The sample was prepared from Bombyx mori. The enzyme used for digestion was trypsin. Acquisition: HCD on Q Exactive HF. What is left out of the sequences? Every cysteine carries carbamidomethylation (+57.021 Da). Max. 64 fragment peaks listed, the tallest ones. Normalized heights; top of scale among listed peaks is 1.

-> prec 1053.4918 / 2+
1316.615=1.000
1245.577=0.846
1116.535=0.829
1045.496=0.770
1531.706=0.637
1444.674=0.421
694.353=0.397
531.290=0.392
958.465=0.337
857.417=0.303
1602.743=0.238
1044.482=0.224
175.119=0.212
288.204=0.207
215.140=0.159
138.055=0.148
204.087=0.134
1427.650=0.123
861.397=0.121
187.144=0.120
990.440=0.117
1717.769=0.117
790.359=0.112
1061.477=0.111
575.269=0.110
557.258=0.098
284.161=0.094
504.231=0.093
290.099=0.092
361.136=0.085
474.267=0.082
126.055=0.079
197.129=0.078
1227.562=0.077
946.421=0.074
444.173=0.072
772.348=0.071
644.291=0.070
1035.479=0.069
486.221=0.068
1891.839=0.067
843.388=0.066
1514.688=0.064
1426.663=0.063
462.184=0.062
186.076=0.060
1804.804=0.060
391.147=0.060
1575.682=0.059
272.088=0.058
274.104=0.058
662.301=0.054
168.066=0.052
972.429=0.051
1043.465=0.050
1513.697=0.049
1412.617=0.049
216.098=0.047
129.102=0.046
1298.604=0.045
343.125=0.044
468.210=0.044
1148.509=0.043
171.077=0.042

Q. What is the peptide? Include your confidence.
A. {"LTSSDASQAEASTYYGGELR": "firm"}

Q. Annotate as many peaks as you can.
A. [(175.119, "y1"), (187.144, "a2"), (197.129, "b2-H2O"), (215.140, "b2"), (216.098, "internal SQ"), (272.088, "internal SSD-H2O"), (274.104, "internal SDA"), (284.161, "b3-H2O"), (288.204, "y2"), (290.099, "internal SSD"), (361.136, "internal SSDA"), (391.147, "internal TSSD"), (474.267, "y4"), (486.221, "b5-H2O"), (504.231, "b5"), (531.290, "y5"), (557.258, "b6-H2O"), (575.269, "b6"), (644.291, "b7-H2O"), (662.301, "b7"), (694.353, "y6"), (772.348, "b8-H2O"), (790.359, "b8"), (843.388, "b9-H2O"), (857.417, "y7"), (861.397, "b9"), (946.421, "y18(2+)"), (958.465, "y8"), (972.429, "b10-H2O"), (990.440, "b10"), (1043.465, "b11-H2O"), (1044.482, "prec-H2O(2+)"), (1045.496, "y9"), (1061.477, "b11"), (1116.535, "y10"), (1148.509, "b12"), (1227.562, "y11-H2O"), (1245.577, "y11"), (1298.604, "y12-H2O"), (1316.615, "y12"), (1412.617, "b14"), (1426.663, "y13-H2O"), (1427.650, "y13-NH3"), (1444.674, "y13"), (1513.697, "y14-H2O"), (1514.688, "y14-NH3"), (1531.706, "y14"), (1575.682, "b15"), (1602.743, "y15"), (1717.769, "y16"), (1804.804, "y17"), (1891.839, "y18")]

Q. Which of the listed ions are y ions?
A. y1, y2, y4, y5, y6, y7, y8, y9, y10, y11, y12, y13, y14, y15, y16, y17 and y18.